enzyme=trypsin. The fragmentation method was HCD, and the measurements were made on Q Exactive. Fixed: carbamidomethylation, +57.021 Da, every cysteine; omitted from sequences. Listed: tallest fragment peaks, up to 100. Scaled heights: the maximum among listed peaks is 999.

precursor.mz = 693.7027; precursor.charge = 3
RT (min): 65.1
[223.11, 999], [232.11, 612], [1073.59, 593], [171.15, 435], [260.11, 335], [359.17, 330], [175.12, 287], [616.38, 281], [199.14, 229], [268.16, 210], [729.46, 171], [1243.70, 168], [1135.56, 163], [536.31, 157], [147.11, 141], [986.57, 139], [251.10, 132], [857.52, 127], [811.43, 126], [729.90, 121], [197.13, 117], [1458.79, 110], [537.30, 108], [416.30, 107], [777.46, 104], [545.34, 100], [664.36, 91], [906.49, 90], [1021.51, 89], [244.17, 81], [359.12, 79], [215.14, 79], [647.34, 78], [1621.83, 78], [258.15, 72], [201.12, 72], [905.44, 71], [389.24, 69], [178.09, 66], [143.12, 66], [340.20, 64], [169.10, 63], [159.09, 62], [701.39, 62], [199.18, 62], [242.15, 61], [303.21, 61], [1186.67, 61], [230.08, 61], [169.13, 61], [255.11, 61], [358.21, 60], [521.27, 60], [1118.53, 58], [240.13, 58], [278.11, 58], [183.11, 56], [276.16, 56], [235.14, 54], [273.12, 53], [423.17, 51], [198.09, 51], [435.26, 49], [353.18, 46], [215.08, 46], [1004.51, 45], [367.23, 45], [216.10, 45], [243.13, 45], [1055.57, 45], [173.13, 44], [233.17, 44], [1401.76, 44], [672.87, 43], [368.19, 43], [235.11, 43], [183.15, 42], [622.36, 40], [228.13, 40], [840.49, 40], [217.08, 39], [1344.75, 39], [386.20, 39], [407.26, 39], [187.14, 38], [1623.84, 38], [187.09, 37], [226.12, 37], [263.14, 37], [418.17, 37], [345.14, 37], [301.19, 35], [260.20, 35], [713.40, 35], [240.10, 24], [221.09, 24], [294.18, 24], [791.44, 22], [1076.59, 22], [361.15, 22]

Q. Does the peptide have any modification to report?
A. No.

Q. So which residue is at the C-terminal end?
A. R (arginine).

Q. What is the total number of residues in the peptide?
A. 19 residues in total.

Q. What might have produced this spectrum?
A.
1. VVCVYGGTGISEQIAELKR (0.99)

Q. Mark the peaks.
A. 1073.59 [y9], 171.15 [a2], 359.17 [b3], 175.12 [y1], 616.38 [y5], 199.14 [b2], 729.46 [y6], 1243.70 [y11], 986.57 [y8], 857.52 [y7], 811.43 [y15^2], 729.90 [y14^2], 1458.79 [y14], 537.30 [y9^2], 416.30 [y3], 545.34 [y4], 664.36 [y12-17^2], 1621.83 [y15], 258.15 [int. GIS], 701.39 [y13^2], 303.21 [y2], 1186.67 [y10], 240.13 [int. GIS-18], 278.11 [int. YGG], 273.12 [int. GGTG], 423.17 [int. CVY], 198.09 [int. GGT-18], 216.10 [int. GGT], 1055.57 [y9-18], 1401.76 [y13], 672.87 [y12^2], 622.36 [y11^2], 840.49 [y7-17], 1344.75 [y12], 345.14 [int. SEQ]

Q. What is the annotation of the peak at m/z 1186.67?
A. That's y10 at m/z 1186.67, in other words the last 10 residues (ISEQIAELKR), charge 1+.

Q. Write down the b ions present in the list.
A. b2 and b3.

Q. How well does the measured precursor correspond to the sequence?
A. Referenced to the computed m/z of 693.7016, the error is +1.6 ppm.

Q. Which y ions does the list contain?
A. y1, y2, y3, y4, y5, y6, y7, y8, y9, y10, y11, y12, y13, y14 and y15.